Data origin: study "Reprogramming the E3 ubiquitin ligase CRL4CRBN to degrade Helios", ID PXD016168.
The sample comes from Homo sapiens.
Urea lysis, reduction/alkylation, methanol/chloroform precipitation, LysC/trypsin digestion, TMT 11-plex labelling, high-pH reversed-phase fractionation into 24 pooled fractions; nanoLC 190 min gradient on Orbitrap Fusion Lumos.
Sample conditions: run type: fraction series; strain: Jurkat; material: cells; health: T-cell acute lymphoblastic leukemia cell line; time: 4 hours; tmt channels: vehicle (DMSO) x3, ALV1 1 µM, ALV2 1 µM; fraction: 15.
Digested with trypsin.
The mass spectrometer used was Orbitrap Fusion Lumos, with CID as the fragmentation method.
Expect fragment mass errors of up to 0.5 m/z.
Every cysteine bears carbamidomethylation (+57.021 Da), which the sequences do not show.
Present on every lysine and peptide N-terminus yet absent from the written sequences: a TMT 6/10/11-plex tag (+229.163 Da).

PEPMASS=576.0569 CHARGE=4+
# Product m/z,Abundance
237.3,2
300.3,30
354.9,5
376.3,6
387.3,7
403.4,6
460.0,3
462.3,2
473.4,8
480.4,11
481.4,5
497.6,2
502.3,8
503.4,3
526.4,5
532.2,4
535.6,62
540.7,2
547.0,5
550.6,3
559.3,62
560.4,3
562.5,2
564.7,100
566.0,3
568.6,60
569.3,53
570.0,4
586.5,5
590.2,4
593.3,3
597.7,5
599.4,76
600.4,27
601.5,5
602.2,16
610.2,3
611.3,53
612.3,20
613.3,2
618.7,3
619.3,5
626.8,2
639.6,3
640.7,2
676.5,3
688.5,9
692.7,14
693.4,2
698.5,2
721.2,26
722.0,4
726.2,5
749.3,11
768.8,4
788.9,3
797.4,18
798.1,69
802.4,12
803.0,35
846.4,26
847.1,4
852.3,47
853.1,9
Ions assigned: 387.3 [y3 +IVR], 502.3 [y4 +D], 599.4 [y5 +P], 300.3 [y5^2], 698.5 [y6 +V], 692.7 [y11^2], 749.3 [y12^2 +L], 797.4 [y13^2 +P], 846.4 [y14^2 +P], 564.7 [y14^3], 480.4 [b2 +YS], 611.3 [b3 +M], 721.2 [b10^2], 802.4 [b11^2 +Y], 535.6 [b11^3], 852.3 [b12^2 +V], 568.6 [b12^3], 602.2 [b8^2 or y15-H2O^3], 503.4 [y4 isotope], 600.4 [y5 isotope], 612.3 [b3 isotope]
Sequences that fit:
* YSMPPLFHTHYVPDIVR (prob. 0.99)
Elemental formula: C106[13C]4H162N25[15N]O26S
Theoretical neutral mass: 2300.1979 Da
Precursor mass error: +0.3 ppm
Matched intensity: 63%
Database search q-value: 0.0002
Source protein: Poly(A) RNA polymerase GLD2 (TENT2, Q6PIY7)
Protein positions: 115-131
Precursor neutral mass: 2300.198 Da